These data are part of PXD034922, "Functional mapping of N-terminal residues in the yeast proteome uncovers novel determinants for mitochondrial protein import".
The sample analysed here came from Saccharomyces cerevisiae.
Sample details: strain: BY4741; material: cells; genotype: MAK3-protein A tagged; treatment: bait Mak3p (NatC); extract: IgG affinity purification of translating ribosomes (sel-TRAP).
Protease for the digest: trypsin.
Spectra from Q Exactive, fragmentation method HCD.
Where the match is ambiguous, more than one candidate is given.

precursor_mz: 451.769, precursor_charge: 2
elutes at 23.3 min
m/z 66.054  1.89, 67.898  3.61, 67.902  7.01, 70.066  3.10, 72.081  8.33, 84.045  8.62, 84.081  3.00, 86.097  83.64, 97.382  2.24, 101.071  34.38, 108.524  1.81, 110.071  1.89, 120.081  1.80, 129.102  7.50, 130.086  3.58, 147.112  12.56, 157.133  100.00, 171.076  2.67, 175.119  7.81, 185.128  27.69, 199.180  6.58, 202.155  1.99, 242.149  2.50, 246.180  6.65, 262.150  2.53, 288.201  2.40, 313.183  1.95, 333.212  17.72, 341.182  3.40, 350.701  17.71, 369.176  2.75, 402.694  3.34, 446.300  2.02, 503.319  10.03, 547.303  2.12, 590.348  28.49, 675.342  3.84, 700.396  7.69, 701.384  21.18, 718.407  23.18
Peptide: ALQSGISVK, 99%
Elemental formula: C39H71N11O13
Intensity explained: 87%
Bond coverage: 7 of 8
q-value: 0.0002
Species: Saccharomyces cerevisiae
Precursor neutral mass: 901.523 Da
Residues whose order the peaks leave open: A1-L2
Fragment annotation:
72.08	imm(V)
84.05	imm(Q-17)
84.08	imm(K-17)
86.10	imm(L/I)
101.07	imm(Q)
129.10	y1-18
130.09	y1-17
147.11	y1
157.13	a2
185.13	b2
242.15	internal-LQ
246.18	y2
313.18	b3
333.21	y3
350.70	y7-18^2
446.30	y4
503.32	y5
590.35	y6
700.40	y7-18
701.38	y7-17
718.41	y7